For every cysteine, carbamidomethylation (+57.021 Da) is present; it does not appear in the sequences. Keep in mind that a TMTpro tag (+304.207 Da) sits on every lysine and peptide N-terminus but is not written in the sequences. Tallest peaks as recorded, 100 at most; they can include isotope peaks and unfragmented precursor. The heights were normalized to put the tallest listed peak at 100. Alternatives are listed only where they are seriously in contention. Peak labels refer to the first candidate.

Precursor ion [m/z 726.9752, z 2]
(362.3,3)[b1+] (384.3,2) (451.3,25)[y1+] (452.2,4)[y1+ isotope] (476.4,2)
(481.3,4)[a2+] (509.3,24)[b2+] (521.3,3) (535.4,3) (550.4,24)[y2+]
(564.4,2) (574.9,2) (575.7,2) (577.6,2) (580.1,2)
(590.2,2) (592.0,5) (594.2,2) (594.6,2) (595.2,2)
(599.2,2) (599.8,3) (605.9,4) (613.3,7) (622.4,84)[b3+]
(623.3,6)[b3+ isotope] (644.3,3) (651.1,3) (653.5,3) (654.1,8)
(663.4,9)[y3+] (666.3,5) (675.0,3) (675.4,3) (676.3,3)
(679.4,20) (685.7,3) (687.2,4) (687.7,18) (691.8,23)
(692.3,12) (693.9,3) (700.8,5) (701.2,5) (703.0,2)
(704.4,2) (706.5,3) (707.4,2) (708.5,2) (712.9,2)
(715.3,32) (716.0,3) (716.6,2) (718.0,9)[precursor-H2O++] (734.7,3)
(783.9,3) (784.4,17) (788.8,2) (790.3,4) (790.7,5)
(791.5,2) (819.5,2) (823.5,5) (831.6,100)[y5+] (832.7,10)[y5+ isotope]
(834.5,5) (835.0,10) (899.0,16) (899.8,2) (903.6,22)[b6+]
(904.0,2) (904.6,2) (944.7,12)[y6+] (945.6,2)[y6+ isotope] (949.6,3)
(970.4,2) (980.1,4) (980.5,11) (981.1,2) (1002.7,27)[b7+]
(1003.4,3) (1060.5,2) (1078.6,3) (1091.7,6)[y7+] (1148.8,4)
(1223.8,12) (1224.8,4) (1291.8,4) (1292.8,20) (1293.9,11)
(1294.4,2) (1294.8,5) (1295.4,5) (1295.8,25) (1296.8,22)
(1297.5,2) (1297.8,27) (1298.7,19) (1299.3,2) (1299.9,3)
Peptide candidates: {"GFLPALVK": "tentative, 50%", "GFLPAIVK": "tentative, 50%"}
Mass alone cannot separate the I and L versions.
Measured neutral mass: 1451.936 Da

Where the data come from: The sample under study is from Streptomyces formicae. Conditions of this sample: material: whole-cell biomass; medium: SFM agar; time: 5 days growth. Peptides were generated by digestion with trypsin. The mass spectrometer used was Orbitrap Eclipse, with CID as the fragmentation method. Fragment m/z values are accurate only to about 0.5.